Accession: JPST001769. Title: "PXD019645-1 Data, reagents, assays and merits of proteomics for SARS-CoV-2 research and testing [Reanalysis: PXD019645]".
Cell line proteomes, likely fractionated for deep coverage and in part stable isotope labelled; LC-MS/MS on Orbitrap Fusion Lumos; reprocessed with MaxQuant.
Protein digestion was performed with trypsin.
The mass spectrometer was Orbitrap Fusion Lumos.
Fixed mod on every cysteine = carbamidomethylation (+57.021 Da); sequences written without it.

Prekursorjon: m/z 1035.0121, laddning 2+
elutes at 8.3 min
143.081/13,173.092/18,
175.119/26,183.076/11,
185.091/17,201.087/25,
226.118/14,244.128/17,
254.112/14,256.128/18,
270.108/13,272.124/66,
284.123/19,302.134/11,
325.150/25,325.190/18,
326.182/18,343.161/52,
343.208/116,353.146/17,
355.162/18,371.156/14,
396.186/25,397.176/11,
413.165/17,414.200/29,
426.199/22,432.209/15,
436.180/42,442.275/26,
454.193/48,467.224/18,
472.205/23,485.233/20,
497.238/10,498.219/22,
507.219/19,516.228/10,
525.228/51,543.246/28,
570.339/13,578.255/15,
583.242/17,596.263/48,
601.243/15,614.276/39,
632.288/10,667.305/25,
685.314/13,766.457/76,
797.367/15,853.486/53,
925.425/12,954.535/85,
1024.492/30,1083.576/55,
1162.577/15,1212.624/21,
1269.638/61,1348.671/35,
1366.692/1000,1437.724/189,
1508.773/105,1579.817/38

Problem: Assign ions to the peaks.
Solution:
175.119 y1+
343.208 y3+
442.275 y4+
570.339 y5+
766.457 y7+
853.486 y8+
954.535 y9+
1083.576 y10+
1212.624 y11+
1269.638 y12+
1366.692 y13+
1437.724 y14+
1508.773 y15+
1579.817 y16+
201.087 b2+
632.288 b7+
326.182 y3-NH3+
1348.671 y13-H2O+
183.076 b2-H2O+
270.108 b3-H2O+
371.156 b4-H2O+
472.205 b5-H2O+
543.246 b6-H2O+
614.276 b7-H2O+
685.314 b8-H2O+
173.092 a2+
143.081 int. AA
185.091 int. SP
226.118 int. APG
244.128 int. TAA
284.123 int. PGE
355.162 int. APGE
413.165 int. PGEE
601.243 int. PGEETS

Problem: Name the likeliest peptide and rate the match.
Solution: EASTTAAAPGEETSPVQVPAR
Match confidence: almost certain, 99%

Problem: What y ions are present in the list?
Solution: y1, y3, y4, y5, y7, y8, y9, y10, y11, y12, y13, y14, y15 and y16.